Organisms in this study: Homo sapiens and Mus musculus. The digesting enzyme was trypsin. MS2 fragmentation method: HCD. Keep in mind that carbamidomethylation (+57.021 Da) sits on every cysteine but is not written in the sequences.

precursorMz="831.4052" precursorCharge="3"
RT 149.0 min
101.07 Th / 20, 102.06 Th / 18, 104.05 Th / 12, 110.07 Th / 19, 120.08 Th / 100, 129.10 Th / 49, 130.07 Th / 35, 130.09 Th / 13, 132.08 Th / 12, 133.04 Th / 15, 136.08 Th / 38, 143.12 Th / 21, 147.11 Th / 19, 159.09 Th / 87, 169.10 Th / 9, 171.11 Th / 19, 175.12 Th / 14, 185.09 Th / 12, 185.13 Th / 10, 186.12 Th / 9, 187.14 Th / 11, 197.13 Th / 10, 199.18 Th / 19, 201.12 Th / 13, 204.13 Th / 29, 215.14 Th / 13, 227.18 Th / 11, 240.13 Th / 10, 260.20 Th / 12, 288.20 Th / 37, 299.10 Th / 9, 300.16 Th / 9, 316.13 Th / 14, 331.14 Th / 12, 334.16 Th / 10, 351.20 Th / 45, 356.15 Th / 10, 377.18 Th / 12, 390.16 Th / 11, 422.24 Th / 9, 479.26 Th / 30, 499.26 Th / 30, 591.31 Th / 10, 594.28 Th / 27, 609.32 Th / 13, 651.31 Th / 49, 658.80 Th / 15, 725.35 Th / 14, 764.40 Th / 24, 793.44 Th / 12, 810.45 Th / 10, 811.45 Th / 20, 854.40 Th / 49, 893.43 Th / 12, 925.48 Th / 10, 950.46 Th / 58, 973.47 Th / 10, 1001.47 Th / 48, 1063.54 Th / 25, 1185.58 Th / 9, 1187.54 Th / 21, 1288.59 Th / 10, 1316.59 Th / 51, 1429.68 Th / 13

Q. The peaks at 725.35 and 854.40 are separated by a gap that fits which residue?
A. It works out to 129.05, which fits glutamate (E) (residue mass 129.04).

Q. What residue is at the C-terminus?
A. Lysine [K].

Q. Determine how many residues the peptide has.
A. 22 residues long.

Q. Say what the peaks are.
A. y1 +K = 147.11, y2 +G = 204.13, y3 +F = 351.20, y4 +A = 422.24, y5 +G = 479.26, y5²⁺ = 240.13, y6 +D = 594.28, y7 +G = 651.31, y8 +L = 764.40, y9 +E = 893.43, y10 +G = 950.46, y11 +I = 1063.54, b4 = 499.26, b6 +PE = 725.35, b7 +E = 854.40, b8 +F = 1001.47, b9 +W = 1187.54, b10 +E = 1316.59, b10²⁺ = 658.80, b11 +I = 1429.68, y1-H2O = 129.10, y1-NH3 = 130.09, y2-H2O = 186.12, a8 = 973.47, a10 = 1288.59, internal IG-CO = 143.12, internal IG = 171.11, internal II-CO = 199.18, internal II = 227.18, internal IGE = 300.16, internal WE = 316.13, internal FW = 334.16, internal PEE = 356.15, immonium E = 102.06, immonium F = 120.08, immonium W = 159.09

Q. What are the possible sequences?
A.
#1 RDLNPEEFWEIIGELGDGAFGK: very high, 99%

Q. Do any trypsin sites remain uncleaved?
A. 1 left uncut: after R1.